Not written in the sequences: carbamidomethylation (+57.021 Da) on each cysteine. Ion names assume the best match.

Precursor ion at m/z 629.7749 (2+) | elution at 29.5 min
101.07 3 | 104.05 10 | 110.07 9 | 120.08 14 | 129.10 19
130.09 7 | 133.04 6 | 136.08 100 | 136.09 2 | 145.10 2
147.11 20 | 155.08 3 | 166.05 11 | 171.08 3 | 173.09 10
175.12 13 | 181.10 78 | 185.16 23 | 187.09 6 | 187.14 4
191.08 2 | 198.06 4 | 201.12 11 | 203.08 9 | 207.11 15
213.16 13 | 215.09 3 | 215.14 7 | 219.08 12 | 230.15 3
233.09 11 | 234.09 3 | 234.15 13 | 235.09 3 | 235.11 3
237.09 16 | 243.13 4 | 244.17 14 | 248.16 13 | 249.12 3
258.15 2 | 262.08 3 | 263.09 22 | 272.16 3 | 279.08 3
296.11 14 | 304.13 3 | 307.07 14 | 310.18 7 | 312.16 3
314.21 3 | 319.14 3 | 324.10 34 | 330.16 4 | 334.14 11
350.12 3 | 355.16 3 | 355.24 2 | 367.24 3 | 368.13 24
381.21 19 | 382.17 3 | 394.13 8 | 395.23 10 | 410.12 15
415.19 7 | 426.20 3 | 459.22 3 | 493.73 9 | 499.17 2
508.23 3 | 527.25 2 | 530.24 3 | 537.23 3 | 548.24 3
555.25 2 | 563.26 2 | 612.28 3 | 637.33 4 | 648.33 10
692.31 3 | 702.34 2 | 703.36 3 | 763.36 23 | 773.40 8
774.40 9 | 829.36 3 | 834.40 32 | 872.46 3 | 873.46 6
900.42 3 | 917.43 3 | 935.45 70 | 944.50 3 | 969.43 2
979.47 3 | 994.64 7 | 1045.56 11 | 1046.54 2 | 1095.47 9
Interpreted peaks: y1 (147.11); y2 (234.15); y3 (381.21); y6 (648.33); y7 (763.36); y8 (834.40); y9 (935.45); y10 (1095.47); y10^2 (548.24); b2 (324.10); y1-H2O (129.10); y1-NH3 (130.09); y9-H2O (917.43); y9-H2O^2 (459.22); a2 (296.11); Imm-F (120.08); Imm-C(cam) (133.04); Imm-Y (136.08)
Best candidate: YCTADN[Ammonia-loss]GIFSK [70%]

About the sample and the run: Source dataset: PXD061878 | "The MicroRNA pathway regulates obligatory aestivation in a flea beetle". The sample derives from Psylliodes chrysocephalus. Recorded for this sample: material: whole body, adult females (pool of 4). Protease for the digest: trypsin. Instrument used: Q Exactive. Fragmentation used: HCD.